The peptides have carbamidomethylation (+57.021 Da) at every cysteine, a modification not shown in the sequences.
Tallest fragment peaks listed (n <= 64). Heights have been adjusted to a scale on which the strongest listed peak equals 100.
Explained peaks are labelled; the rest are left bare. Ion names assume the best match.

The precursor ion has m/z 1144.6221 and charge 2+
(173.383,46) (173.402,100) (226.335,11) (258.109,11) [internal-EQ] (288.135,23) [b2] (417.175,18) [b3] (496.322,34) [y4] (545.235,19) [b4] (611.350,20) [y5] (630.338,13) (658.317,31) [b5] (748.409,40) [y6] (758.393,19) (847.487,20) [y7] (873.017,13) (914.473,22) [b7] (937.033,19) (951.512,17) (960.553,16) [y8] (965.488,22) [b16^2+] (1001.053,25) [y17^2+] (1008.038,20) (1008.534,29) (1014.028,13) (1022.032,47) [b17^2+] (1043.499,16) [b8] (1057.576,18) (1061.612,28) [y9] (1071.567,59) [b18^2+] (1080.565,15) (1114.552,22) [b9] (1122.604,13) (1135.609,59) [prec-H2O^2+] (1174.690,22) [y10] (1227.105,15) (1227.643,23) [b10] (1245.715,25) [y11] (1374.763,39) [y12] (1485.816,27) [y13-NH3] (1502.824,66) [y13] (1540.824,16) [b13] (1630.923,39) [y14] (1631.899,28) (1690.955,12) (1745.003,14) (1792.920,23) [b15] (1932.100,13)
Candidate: TWEQLKQEALTLVHDHLVK (prob. 0.99)
PTMs: none | Theoretical neutral mass: 2287.2325 Da | Mass error: -1.2 ppm | Backbone bonds with an ion: 17 of 18 | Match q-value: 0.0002 | Source protein: Putative ABC transporter-binding protein (FEAC_27220, A0A0D8FQH5) | Neutral mass: 2287.230 Da | Stretches of unproven order: T1-W2

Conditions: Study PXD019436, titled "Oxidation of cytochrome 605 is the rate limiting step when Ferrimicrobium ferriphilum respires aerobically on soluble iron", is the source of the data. The sample originates from Ferrimicrobium acidiphilum DSM 19497. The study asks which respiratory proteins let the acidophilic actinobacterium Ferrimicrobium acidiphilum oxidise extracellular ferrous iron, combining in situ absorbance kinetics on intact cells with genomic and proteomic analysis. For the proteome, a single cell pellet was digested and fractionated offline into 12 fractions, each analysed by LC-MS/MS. Experimental condition: run type: fraction series; strain: DSM 19497; material: cells; fraction: basic reverse phase fraction 03. For digestion, trypsin was used. Instrument = Orbitrap Fusion; fragmentation = HCD.